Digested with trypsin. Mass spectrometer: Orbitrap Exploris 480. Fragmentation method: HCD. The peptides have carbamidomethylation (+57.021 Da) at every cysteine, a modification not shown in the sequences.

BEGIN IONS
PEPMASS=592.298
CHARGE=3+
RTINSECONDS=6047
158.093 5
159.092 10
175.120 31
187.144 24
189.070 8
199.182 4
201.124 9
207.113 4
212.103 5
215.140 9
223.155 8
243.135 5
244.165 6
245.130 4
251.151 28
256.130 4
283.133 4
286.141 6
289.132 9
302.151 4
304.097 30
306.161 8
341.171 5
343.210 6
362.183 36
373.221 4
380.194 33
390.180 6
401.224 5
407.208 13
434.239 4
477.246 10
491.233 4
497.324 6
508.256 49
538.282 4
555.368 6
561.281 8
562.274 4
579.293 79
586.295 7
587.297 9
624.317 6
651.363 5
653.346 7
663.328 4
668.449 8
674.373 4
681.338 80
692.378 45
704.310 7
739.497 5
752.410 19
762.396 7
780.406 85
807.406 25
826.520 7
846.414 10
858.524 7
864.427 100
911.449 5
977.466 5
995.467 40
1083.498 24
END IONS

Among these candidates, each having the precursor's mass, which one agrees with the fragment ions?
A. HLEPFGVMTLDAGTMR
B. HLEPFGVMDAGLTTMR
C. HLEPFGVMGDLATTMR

The answer is HLEPFGVMGDLATTMR, option C.

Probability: 90%
What each peak is: y1 +R at 175.120; y2 +M at 306.161; y3 +T at 407.208; y4 +T at 508.256; y5 +A at 579.293; y6 +L at 692.378; y7 +D at 807.406; y8 +G at 864.427; y9 +M at 995.467; b2 +HL at 251.151; b3 +E at 380.194; b4 +P at 477.246; b5 +F at 624.317; b6 +G at 681.338; b6^2 at 341.171; b7 +V at 780.406; b8 +M at 911.449; b10 +GD at 1083.498; y1-NH3 at 158.093; y2-NH3 at 289.132; y3-NH3 at 390.180; y4-NH3 at 491.233; y5-H2O at 561.281; y6-H2O at 674.373; y8-H2O at 846.414; y9-H2O at 977.466; b3-H2O at 362.183; b6-H2O at 663.328; b7-H2O at 762.396; a2 at 223.155; a6 at 653.346; a7 at 752.410; precursor-H2O^3 at 586.295; MG internal at 189.070; LE-CO internal at 215.140; LE internal at 243.135; PF internal at 245.130; GDL internal at 286.141; PFG internal at 302.151; MGD internal at 304.097